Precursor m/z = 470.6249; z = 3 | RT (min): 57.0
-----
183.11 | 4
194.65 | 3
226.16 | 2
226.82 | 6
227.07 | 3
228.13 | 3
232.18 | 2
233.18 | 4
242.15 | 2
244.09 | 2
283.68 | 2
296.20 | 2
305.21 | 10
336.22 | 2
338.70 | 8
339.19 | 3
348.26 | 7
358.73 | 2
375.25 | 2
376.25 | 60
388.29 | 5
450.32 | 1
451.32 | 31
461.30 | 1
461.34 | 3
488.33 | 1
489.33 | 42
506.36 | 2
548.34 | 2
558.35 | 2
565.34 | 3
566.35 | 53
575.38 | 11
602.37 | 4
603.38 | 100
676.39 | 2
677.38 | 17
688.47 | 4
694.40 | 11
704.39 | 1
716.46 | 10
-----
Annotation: {"226.16": "y1^2", "228.13": "internal LN", "242.15": "internal LQ", "244.09": "internal QD", "283.68": "y2^2", "305.21": "intact tag", "338.70": "y3-H2O^2", "339.19": "y3-NH3^2", "348.26": "a1", "376.25": "b1", "451.32": "y1", "461.34": "a2", "489.33": "b2", "548.34": "y2-H2O", "566.35": "y2", "575.38": "a3", "603.38": "b3", "676.39": "y3-H2O", "677.38": "y3-NH3", "688.47": "a4", "694.40": "y3", "716.46": "b4"}
Ranked matches:
1) [+304.2071]-ALNLQDK[+304.2071], probability 99%
Calculated monoisotopic mass: 1408.8535 Da | Precursor mass error: -0.5 ppm | Intensity explained: 89% | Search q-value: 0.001

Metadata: Cleavage enzyme: trypsin. The mass spectrometer was Orbitrap Fusion Lumos.